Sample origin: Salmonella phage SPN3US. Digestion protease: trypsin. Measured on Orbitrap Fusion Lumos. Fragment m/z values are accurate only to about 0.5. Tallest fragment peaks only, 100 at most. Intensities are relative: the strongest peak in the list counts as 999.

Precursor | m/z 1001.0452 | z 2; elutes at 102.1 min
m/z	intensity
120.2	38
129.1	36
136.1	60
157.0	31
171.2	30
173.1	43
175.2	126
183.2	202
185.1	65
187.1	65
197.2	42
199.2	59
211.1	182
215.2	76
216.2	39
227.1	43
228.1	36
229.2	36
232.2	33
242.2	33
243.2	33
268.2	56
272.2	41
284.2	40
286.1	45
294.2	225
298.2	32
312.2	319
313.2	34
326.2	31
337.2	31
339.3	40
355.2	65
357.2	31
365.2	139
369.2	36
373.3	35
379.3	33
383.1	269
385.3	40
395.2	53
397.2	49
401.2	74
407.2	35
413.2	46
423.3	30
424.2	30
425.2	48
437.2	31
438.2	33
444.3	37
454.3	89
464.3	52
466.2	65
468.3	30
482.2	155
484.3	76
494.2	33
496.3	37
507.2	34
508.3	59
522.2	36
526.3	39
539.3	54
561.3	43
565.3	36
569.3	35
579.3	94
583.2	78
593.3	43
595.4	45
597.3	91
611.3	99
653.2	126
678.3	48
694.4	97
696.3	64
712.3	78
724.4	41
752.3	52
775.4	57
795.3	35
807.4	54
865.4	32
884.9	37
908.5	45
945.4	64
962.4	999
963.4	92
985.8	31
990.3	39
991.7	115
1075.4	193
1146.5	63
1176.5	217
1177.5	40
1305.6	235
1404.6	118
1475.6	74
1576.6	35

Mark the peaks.
175.2 y1 +R, 232.2 y2 +G, 379.3 y3 +F, 539.3 y4 +C[Carbamidomethyl], 653.2 y5 +N, 752.3 y6 +V, 865.4 y7 +L, 962.4 y8 +P, 1075.4 y9 +L, 1176.5 y10 +T, 1305.6 y11 +E, 1404.6 y12 +V, 1475.6 y13 +A, 1576.6 y14 +T, 312.2 b3 +ITP, 425.2 b4 +L, 526.3 b5 +T, 597.3 b6 +A, 696.3 b7 +V, 157.0 y1-H2O, 945.4 y8-NH3, 294.2 b3-H2O, 407.2 b4-H2O, 508.3 b5-H2O, 579.3 b6-H2O, 678.3 b7-H2O, 807.4 b8-H2O, 908.5 b9-H2O, 187.1 a2, 284.2 a3, 397.2 a4, 569.3 a6, 991.7 precursor-H2O 2+, 120.2 imm. F, 963.4 y8 iso1, 1177.5 y10 iso1

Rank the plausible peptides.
{"ITPLTAVETLPLVNC[Carbamidomethyl]FGR": "99%"}